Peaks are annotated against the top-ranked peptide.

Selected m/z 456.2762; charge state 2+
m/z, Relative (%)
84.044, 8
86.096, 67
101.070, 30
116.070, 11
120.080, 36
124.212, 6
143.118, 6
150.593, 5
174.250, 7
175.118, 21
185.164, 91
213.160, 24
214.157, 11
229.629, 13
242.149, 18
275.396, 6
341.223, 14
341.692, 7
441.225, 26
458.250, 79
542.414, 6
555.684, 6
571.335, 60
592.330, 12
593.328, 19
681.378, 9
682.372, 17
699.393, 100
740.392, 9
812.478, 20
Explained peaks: 175.118: y1; 458.250: y3; 571.335: y4; 699.393: y5; 812.478: y6; 213.160: b2; 441.225: y3-NH3; 682.372: y5-NH3; 185.164: a2; 214.157: internal-LQ-CO; 242.149: internal-LQ; 84.044: imm. Q-NH3; 86.096: imm. L/I; 101.070: imm. Q
Peptide call: VLQLPWR
Confidence: 99%
PTMs: none
Molecular formula: C44H70N12O9
Calculated monoisotopic mass: 910.5389 Da
Mass error: -1.1 ppm
Explained intensity: 77%
Bonds covered: 5 of 6
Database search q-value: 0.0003
Observed mass: 910.538 Da
Order taken from the database: P5-W6

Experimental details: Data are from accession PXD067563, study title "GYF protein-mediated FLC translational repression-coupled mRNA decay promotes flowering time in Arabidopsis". The sample material stems from Arabidopsis thaliana. Experimental condition: material: seedlings; time: 1 week old; genotype: wild type; treatment: GFP-Trap pull-down; extract: GFP-Trap immunoprecipitate, on-bead digest. Proteolysis was carried out with trypsin. Setup: Orbitrap Eclipse, HCD.